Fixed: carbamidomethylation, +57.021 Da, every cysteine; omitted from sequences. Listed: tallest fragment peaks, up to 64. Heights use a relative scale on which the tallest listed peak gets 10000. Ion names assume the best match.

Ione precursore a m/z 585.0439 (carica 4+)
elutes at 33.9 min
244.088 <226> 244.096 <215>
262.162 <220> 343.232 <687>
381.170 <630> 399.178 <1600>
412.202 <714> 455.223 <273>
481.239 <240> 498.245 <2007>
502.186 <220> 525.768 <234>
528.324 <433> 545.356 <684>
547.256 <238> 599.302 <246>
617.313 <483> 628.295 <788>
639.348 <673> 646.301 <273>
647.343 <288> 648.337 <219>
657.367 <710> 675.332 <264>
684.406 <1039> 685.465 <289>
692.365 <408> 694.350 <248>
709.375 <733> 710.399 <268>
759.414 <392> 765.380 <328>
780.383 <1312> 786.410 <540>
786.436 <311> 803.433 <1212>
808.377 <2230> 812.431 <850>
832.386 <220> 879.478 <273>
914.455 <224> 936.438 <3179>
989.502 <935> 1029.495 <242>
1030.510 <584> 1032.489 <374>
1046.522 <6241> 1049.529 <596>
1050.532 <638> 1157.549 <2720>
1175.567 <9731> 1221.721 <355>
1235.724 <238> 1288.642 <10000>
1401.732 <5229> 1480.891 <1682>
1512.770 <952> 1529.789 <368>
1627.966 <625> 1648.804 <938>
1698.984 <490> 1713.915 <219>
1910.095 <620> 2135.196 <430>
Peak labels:
381.170	b3-H2O
399.178	b3
498.245	b4
528.324	y4-NH3
545.356	y4
628.295	b5-NH3
657.367	y5-NH3
692.365	y12-H2O^2
694.350	b12-H2O^2
780.383	a6
786.410	y6-NH3
803.433	y6
808.377	b6
832.386	b14^2
936.438	b7
989.502	y8
1029.495	y9-NH3
1032.489	b8-NH3
1046.522	y9
1049.529	b8
1050.532	b8 isotope
1157.549	y10-H2O
1175.567	y10
1288.642	y11
1401.732	y12
1512.770	y13-NH3
1529.789	y13
Sequence: NFHVFYQLLEGGEEETLRR
Probability correct: 0.99
Molecular formula: C105H157N29O32; Monoisotopic mass: 2336.1549 Da; Bonds covered: 11 of 18; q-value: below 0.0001; Protein match: Unconventional myosin-Ic (Myo1c, Q9WTI7); Position in protein: 236-254; Taxon: Mus musculus; Order not fixed by the main ion series: N1-H3, F5-Y6, G12-E13, T16-R19

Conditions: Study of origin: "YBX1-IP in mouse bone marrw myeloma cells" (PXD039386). Organism: Mus musculus. Cell lysis, YBX1 immunoprecipitation, SDS-PAGE, in-gel reduction (DTT), alkylation (iodoacetamide) and trypsin digestion, peptide extraction with acetonitrile/formic acid; LC-MS/MS on Q Exactive HF. Experimental condition: material: bone marrow myeloma cells; treatment: immunoprecipitation with anti-YBX1 antibody; extract: YBX1 immunoprecipitate, in-gel trypsin digest. Protease for the digest: trypsin. The measurements used Q Exactive HF as the mass spectrometer and CID for fragmentation.